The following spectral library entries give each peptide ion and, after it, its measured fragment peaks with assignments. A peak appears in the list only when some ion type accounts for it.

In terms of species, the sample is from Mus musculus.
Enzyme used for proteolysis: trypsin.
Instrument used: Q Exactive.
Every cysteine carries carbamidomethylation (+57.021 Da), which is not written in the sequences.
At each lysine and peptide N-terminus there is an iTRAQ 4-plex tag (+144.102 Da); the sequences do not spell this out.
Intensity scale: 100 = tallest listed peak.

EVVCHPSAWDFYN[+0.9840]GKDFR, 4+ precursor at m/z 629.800
1306.6169 ... 7.07 "y9"
1191.5920 ... 6.57 "y8"
1044.5210 ... 11.60 "y7"
881.4610 ... 19.78 "y6"
825.8870 ... 7.32 "y12 2+"
769.3790 ... 8.77 "b5"
766.4330 ... 28.64 "y5"
746.8530 ... 7.80 "y10 2+"
741.3850 ... 8.69 "a5"
663.3090 ... 11.30 "b10 2+"
653.8120 ... 6.86 "y9 2+"
632.3190 ... 31.76 "b4"
604.3240 ... 15.23 "a4"
596.3000 ... 10.06 "y8 2+"
560.2790 ... 10.75 "internal-N[+0.9840]GKD"
557.2360 ... 8.74 "internal-PSAWD"
477.2360 ... 6.46 "b7 2+"
472.2890 ... 44.02 "b3"
468.2310 ... 10.00 "b7-H2O 2+"
445.2530 ... 27.69 "internal-N[+0.9840]GK"
444.2940 ... 8.12 "a3"
441.2330 ... 8.91 "y6 2+"
385.1920 ... 8.63 "b5 2+"
383.7200 ... 31.01 "y5 2+"
373.2200 ... 31.18 "b2"
345.2250 ... 11.76 "a2"
322.1870 ... 100.00 "y2"
302.1130 ... 11.63 "internal-WD"
274.1520 ... 22.97 "b1"
256.1290 ... 10.27 "internal-PSA"
246.1560 ... 8.48 "a1"
238.1180 ... 12.43 "internal-PSA-H2O"
185.0920 ... 9.56 "internal-PS"
175.1190 ... 24.04 "y1"
167.0820 ... 10.30 "internal-PS-H2O"
159.0920 ... 21.26 "imm. W"
157.0970 ... 8.07 "internal-PS-CO"
145.1090 ... 14.89 "whole tag"
136.0760 ... 24.40 "imm. Y"
133.0430 ... 8.46 "imm. C(cam)"
120.0810 ... 14.37 "imm. F"
110.0710 ... 52.54 "imm. H"
Certainty: firm, 99%

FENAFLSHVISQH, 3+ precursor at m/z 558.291
953.4860 ... 19.84 "b7"
935.4750 ... 23.45 "b7-H2O"
866.4530 ... 17.44 "b6"
807.4110 ... 5.41 "y7"
753.3690 ... 44.80 "b5"
725.3750 ... 13.60 "a5"
720.3790 ... 4.40 "y6"
686.3630 ... 4.76 "b11-H2O 2+"
606.3010 ... 88.48 "b4"
595.3100 ... 10.63 "b9 2+"
583.3200 ... 13.02 "y5"
578.3060 ... 11.93 "a4"
565.3090 ... 3.72 "y5-H2O"
545.7760 ... 21.59 "b8 2+"
536.7700 ... 14.82 "b8-H2O 2+"
535.2640 ... 32.08 "b3"
484.2510 ... 16.39 "y4"
437.2500 ... 9.80 "internal-LSHV"
421.2200 ... 7.57 "b2"
404.2080 ... 3.23 "y7 2+"
371.1670 ... 19.51 "y3"
360.6930 ... 7.54 "y6 2+"
354.1410 ... 5.72 "y3-NH3"
350.2180 ... 3.05 "internal-HVI"
338.1820 ... 4.00 "internal-LSH"
324.1660 ... 15.37 "internal-SHV"
292.1780 ... 6.96 "b1"
284.1360 ... 3.86 "y2"
267.1090 ... 10.46 "y2-NH3"
266.1250 ... 4.68 "y2-H2O"
237.1350 ... 8.53 "internal-HV"
225.0980 ... 14.06 "internal-SH"
213.1600 ... 3.45 "internal-VI"
209.1400 ... 8.40 "internal-HV-CO"
197.1030 ... 6.66 "internal-SH-CO"
185.1650 ... 4.02 "internal-VI-CO"
156.0770 ... 75.00 "y1"
145.1080 ... 6.64 "whole tag"
120.0810 ... 39.53 "imm. F"
110.0710 ... 100.00 "imm. H"
101.0710 ... 3.22 "imm. Q"
Certainty: firm, 99%

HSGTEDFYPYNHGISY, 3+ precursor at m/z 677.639
1081.4680 ... 5.64 "b8"
950.4370 ... 13.11 "y8"
918.4080 ... 19.02 "b7"
890.4140 ... 13.63 "a7"
771.3400 ... 74.97 "b6"
753.3300 ... 7.75 "b6-H2O"
682.3310 ... 14.04 "internal-PYNHGI"
656.3150 ... 11.73 "b5"
638.3060 ... 4.99 "b5-H2O"
576.2780 ... 9.89 "y5"
569.2460 ... 22.50 "internal-PYNHG"
512.2260 ... 7.93 "internal-PYNH"
509.2590 ... 13.53 "b4-H2O"
386.1730 ... 20.65 "b6 2+"
375.1660 ... 9.78 "internal-PYN"
309.1310 ... 7.07 "internal-NHG"
308.1720 ... 9.09 "internal-HGI"
282.1680 ... 11.17 "b1"
269.1130 ... 15.62 "y2"
182.0810 ... 21.62 "y1"
145.1080 ... 28.32 "whole tag"
136.0760 ... 100.00 "imm. Y"
120.0810 ... 45.46 "imm. F"
110.0710 ... 24.93 "imm. H"
Certainty: firm, 99%